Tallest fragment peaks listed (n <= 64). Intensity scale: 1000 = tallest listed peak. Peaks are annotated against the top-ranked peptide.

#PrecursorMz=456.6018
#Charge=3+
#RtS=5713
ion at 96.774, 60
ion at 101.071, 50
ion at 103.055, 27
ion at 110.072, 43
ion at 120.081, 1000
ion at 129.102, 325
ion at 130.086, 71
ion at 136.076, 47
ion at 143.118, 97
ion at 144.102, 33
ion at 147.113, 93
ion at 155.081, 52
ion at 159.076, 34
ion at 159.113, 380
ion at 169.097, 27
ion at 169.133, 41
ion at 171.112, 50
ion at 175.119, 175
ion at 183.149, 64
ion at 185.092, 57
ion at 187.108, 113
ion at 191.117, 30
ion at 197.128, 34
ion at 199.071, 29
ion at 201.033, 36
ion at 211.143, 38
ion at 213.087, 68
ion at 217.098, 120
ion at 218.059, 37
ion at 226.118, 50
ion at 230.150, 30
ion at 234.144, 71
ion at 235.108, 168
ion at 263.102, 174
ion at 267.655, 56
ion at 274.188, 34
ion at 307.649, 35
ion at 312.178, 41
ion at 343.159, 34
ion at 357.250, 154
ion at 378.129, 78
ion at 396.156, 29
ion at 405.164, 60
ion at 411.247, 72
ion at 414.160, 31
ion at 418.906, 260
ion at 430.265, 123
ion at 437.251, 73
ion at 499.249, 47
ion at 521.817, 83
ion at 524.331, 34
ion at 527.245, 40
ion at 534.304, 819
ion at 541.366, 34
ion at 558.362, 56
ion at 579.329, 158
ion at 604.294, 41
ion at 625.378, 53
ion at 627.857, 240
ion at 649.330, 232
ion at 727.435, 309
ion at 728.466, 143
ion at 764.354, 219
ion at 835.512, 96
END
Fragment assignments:
m/z 147.11: y1
m/z 234.14: y2
m/z 430.27: y4
m/z 558.36: y5
m/z 728.47: y7
m/z 521.82: y11 2+
m/z 579.33: y12 2+
m/z 627.86: y13 2+
m/z 418.91: y13 3+
m/z 211.14: b2
m/z 527.25: b6
m/z 129.10: y1-H2O
m/z 130.09: y1-NH3
m/z 183.15: a2
m/z 499.25: a6
Potential peptides:
1. IPDGSGIGIKPVSK (confidence 0.99)
PTMs: none
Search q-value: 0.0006
Neutral mass: 1366.784 Da
Stretches of unproven order: G4-G6, G8-I9, P11-V12

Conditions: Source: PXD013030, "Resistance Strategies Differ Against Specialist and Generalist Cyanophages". Conditions of this sample: organism: Synechococcus; treatment: cyanophage infection. The protease here was trypsin. Which instrument and fragmentation? Q Exactive and HCD.